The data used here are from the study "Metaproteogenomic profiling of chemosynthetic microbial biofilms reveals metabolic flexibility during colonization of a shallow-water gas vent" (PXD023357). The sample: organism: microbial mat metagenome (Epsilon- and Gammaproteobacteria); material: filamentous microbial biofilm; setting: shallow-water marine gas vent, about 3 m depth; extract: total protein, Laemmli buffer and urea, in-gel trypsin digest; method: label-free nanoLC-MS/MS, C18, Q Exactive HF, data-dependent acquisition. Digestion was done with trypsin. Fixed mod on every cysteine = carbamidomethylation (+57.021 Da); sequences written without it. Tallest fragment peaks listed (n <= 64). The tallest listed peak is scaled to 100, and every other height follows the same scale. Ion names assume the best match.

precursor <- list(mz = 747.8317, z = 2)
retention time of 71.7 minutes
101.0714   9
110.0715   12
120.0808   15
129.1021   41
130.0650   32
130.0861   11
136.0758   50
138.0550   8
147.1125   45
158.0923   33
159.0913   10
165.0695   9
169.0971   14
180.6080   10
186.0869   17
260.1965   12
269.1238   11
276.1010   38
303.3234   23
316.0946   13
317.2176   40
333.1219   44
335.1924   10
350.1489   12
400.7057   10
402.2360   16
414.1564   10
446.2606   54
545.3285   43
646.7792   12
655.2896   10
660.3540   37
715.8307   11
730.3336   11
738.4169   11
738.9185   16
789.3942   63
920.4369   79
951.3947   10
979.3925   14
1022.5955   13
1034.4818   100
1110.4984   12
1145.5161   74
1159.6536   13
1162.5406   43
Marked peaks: 101.0714 (imm(Q)), 129.1021 (y1-H2O), 130.0861 (y1-NH3), 147.1125 (y1), 158.0923 (a2), 186.0869 (b2), 260.1965 (y2), 269.1238 (b3-CH4SO), 276.1010 (internal M(ox)Q), 316.0946 (b3-NH3), 317.2176 (y3), 333.1219 (b3), 446.2606 (y4), 545.3285 (y5), 646.7792 (y11-NH3^2+), 655.2896 (y11^2+), 660.3540 (y6), 715.8307 (parent-CH4SO^2+), 789.3942 (y7), 920.4369 (y8), 1034.4818 (y9), 1145.5161 (y10-NH3), 1162.5406 (y10)
Putative peptide: NAM(ox)QNMEDVEGLK - 99%
PTMs: oxidation on M3
Precursor mass error: -0.1 ppm
Intensity explained: 71%
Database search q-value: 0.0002
Neutral mass: 1493.649 Da
Residues whose order the peaks leave open: N1-A2